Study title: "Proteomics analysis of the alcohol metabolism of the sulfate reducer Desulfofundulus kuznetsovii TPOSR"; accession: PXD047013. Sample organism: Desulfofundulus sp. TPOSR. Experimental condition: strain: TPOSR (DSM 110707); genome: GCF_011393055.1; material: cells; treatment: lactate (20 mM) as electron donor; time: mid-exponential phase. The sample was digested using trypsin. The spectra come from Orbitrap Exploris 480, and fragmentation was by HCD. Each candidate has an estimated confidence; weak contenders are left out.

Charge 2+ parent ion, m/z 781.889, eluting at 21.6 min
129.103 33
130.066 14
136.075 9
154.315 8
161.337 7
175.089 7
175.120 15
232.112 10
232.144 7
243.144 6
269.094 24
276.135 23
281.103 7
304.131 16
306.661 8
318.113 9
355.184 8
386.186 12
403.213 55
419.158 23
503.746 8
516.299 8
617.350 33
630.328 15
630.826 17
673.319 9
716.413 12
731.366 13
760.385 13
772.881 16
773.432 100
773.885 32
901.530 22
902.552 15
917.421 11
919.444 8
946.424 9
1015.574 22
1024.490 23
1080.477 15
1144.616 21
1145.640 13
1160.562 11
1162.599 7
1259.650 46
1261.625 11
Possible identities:
1. TW[+15.9949]DENKGVTLPMR (prob. 90%)
Mods: oxidation on W2; Protein match: Aspartyl/glutamyl-tRNA(Asn/Gln) amidotransferase subunit B (gatB, A0A1M6ITQ7); Order not shown by the fragments: P11-M12
Peak identities:
129.103 33 n/a
130.066 14 n/a
136.075 9 n/a
154.315 8 n/a
161.337 7 n/a
175.089 7 n/a
175.120 15 y1
232.112 10 n/a
232.144 7 n/a
243.144 6 int(NK)
269.094 24 n/a
276.135 23 a2
281.103 7 n/a
304.131 16 b2
306.661 8 n/a
318.113 9 n/a
355.184 8 n/a
386.186 12 y3-NH3
403.213 55 y3
419.158 23 b3
503.746 8 n/a
516.299 8 y4
617.350 33 y5
630.328 15 y11++
630.826 17 y11++ M+1
673.319 9 n/a
716.413 12 y6
731.366 13 y12++
760.385 13 n/a
772.881 16 p-H2O++
773.432 100 y7
773.885 32 n/a
901.530 22 y8
902.552 15 n/a
917.421 11 n/a
919.444 8 n/a
946.424 9 b8
1015.574 22 y9
1024.490 23 n/a
1080.477 15 n/a
1144.616 21 y10
1145.640 13 n/a
1160.562 11 b10
1162.599 7 n/a
1259.650 46 y11
1261.625 11 n/a